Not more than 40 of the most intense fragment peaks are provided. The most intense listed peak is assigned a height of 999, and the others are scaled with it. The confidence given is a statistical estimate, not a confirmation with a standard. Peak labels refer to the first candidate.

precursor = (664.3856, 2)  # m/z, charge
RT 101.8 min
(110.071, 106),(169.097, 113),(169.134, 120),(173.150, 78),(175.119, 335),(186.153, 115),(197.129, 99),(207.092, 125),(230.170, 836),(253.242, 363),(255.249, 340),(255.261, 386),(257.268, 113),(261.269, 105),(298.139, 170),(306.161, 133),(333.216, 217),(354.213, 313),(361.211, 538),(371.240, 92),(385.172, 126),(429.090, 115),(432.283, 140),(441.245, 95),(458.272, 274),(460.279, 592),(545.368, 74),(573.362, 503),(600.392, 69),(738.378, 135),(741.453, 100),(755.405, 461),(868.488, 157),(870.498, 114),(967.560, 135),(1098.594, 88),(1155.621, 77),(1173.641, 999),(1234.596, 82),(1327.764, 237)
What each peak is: 175.119 [y1] | 371.240 [y3] | 458.272 [y4] | 755.405 [y7] | 868.488 [y8] | 967.560 [y9] | 361.211 [b1] | 460.279 [b2] | 573.362 [b3] | 741.453 [b5] | 870.498 [b6] | 354.213 [y3-NH3] | 441.245 [y4-NH3] | 738.378 [y7-NH3] | 333.216 [a1] | 432.283 [a2] | 545.368 [a3] | 1327.764 [precursor] | 169.097 [int(PA)] | 169.134 [int(PV-CO)] | 197.129 [int(PV)] | 298.139 [int(PAE)] | 385.172 [int(PAES)] | 230.170 [tag ion]
First choice: [TMT6plex]-MVIPAESPVR [fair]
Neutral mass: 1326.757 Da

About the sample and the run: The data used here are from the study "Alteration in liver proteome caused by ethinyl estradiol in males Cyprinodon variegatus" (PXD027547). The sample under study is from Cyprinodon variegatus. The sample: run type: fraction series; material: liver; sex: male; TMT mix: 5 ethinyl estradiol 100 ng/L pools and 5 solvent control (DMSO) pools; time: 7 days exposure. The proteins underwent trypsin digestion. Instrument for these spectra: LTQ Orbitrap Elite.